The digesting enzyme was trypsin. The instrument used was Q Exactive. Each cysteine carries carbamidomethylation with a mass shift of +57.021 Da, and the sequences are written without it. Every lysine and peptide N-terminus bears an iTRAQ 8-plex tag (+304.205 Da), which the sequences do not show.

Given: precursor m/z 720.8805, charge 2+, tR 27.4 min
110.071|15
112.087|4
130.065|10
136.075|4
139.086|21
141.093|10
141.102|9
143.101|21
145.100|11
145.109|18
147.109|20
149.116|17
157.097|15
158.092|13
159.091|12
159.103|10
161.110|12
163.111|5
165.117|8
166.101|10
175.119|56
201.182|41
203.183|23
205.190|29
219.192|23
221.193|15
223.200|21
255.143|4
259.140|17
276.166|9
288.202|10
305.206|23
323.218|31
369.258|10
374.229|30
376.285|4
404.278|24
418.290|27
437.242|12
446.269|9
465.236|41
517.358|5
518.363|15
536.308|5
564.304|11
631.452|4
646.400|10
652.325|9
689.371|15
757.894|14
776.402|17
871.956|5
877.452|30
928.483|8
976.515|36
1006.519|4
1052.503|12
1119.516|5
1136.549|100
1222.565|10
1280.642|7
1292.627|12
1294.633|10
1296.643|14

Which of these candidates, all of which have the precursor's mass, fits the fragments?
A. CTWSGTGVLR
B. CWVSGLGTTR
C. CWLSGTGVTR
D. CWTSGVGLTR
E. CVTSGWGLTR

Option E. Ion types: b and y; matched: 4 for A, 4 for B, 4 for C, 6 for D and 10 for E.

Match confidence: secure
Labelled peaks:
112.087	Imm-R-NH3
158.092	y1-NH3
159.091	Imm-W
175.119	y1
259.140	y2-NH3
276.166	y2
437.242	a1
446.269	y4
465.236	b1
536.308	a2
564.304	b2
689.371	y6
776.402	y7
877.452	y8
976.515	y9
1052.503	b7